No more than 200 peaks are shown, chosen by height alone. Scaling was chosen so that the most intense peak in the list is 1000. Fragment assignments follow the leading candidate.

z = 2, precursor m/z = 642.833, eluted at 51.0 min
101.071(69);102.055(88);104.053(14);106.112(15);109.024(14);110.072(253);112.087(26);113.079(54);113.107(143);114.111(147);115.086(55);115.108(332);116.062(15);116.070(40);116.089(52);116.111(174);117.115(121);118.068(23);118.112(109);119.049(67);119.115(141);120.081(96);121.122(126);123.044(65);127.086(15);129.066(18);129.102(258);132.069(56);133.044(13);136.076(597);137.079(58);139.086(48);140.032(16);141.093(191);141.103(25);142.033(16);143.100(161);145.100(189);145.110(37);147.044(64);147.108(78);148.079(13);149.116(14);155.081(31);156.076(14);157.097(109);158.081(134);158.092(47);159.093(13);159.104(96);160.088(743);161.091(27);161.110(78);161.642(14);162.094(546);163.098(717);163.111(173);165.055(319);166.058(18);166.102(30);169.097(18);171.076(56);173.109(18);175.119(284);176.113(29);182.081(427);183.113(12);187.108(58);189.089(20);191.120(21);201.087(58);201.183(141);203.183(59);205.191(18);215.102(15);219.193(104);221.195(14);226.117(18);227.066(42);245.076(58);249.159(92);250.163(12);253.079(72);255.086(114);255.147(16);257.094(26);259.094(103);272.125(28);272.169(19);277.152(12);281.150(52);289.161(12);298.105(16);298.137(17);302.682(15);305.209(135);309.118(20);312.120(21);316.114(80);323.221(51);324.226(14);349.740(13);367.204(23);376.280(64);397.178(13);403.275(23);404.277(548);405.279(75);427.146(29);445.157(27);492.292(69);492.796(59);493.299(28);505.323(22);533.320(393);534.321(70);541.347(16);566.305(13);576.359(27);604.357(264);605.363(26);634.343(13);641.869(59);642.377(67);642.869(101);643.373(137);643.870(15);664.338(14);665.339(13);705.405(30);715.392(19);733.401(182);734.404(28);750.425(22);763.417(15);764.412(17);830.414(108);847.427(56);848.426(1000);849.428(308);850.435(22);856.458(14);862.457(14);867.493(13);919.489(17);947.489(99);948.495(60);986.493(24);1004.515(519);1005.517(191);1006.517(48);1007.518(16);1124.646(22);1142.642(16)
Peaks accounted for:
848.426 b5
136.076 imm(Y)
404.277 b1
1004.515 b7
182.081 y1
533.320 b2
115.108 tag reporter
849.428 b5+i
604.357 b3
1005.517 b7+i
733.401 b4
116.111 tag reporter
114.111 tag reporter
113.107 tag reporter
119.115 tag reporter
305.209 whole tag
121.122 tag reporter
117.115 tag reporter
118.112 tag reporter
830.414 b5-H2O
947.489 b6
102.055 imm(E)
316.114 int(AED)
405.279 b1+i
534.321 b2+i
376.280 a1
948.495 b6+i
137.079 imm(Y)+i
281.150 y2
1006.517 b7+2i
705.405 a4
734.404 b4+i
272.125 int(DVG)
445.157 int(EAED)
576.359 a3
605.363 b3+i
850.435 b5+2i
505.323 a2
715.392 b4-H2O
1007.518 b7+3i
Candidate: (+304.21)-VEAEDVGVY
Estimated confidence: 0.99
Mods: an iTRAQ 8-plex tag on the N-terminus
Molecular formula: C50[13C]7H89N12[15N]O20
Matched intensity: 47%
Precursor neutral mass: 1283.651 Da
Specificity: one end was not made by the enzyme

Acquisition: organism=Homo sapiens. Sample details: material: uterosacral ligament connective tissue. The sample was digested using trypsin. Which instrument? Q Exactive.